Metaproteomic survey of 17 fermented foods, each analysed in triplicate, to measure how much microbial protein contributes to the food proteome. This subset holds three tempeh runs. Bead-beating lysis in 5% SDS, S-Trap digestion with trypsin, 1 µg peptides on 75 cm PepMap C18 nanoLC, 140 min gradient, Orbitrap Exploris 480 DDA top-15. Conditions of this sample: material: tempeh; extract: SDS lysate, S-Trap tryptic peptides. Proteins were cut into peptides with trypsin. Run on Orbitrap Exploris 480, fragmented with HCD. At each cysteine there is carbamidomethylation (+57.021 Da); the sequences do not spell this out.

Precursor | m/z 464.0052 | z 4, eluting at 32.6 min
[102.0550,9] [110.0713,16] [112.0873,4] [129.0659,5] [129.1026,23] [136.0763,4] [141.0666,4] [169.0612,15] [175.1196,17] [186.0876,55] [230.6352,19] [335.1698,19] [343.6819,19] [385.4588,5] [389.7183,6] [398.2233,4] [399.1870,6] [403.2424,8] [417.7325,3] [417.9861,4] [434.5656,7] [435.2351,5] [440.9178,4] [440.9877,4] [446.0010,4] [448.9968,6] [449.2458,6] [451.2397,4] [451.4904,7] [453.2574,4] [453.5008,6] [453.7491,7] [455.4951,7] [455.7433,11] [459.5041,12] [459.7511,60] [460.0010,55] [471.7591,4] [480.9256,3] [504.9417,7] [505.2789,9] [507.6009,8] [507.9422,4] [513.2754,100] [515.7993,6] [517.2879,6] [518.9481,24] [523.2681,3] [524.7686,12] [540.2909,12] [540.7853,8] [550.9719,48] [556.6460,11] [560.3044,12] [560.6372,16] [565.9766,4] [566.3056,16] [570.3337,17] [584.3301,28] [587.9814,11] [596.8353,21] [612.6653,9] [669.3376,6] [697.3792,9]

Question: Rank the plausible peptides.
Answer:
* GQIPRPRPQHPERER, 99%

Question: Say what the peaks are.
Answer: 102.0550 imm. E, 110.0713 imm. H, 112.0873 imm. R-17, 169.0612 b2-17, 175.1196 y1, 186.0876 b2, 230.6352 y3^2, 335.1698 y5-17^2, 343.6819 y5^2, 403.2424 b7^2, 434.5656 y10^3, 459.5041 prec-18^4, 459.7511 prec-17^4, 460.0010 prec-17^4 isotope, 515.7993 b9^2, 517.2879 b13^3, 518.9481 y12^3, 524.7686 y8^2, 556.6460 y13^3, 560.3044 b14^3, 560.6372 b14^3 isotope, 584.3301 b10^2, 669.3376 y5-17, 697.3792 b12^2

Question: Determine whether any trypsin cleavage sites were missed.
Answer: 1 altogether: after R13.

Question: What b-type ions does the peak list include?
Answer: b2, b7, b9, b10, b12, b13 and b14.

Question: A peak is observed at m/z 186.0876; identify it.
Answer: The annotation at m/z 186.0876 is b2, which stands for the first 2 residues (GQ), charge 1+.